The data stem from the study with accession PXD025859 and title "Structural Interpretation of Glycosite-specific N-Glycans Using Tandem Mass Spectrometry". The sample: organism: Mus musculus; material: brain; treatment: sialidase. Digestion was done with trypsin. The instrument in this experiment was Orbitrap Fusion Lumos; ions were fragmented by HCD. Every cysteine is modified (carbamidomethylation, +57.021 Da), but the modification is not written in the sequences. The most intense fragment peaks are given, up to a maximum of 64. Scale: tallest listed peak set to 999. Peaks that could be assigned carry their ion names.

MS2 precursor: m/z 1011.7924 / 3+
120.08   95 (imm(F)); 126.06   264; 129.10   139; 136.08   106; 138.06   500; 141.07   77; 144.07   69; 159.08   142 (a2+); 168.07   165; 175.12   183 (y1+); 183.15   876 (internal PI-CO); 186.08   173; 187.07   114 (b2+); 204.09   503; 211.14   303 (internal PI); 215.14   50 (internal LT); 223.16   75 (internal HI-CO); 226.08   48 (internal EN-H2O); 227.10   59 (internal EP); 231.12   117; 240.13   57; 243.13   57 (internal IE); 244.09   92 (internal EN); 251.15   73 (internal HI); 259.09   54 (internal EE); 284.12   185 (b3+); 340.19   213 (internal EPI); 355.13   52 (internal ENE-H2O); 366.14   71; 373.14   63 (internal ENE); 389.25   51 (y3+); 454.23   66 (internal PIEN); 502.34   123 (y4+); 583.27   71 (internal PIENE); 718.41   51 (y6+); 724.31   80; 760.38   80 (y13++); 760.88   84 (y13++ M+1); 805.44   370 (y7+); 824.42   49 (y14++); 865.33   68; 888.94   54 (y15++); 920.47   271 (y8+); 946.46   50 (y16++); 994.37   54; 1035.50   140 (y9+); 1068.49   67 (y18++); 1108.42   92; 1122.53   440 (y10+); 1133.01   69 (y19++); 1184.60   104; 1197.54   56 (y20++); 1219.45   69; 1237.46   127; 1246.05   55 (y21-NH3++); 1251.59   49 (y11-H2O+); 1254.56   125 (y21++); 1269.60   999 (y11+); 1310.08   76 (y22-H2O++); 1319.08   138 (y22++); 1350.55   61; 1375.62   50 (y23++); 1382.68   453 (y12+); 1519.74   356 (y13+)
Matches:
1) GEPIENEEEDDEKHIFSDDSSELTIR - 0.99
Modified residues: none; Elemental formula: C126H193N33O54; Theoretical neutral mass: 3032.3371 Da; Bonds covered: 21 of 25; Protein match: Neural cell adhesion molecule 1 (Ncam1, P13595); Precursor neutral mass: 3032.355 Da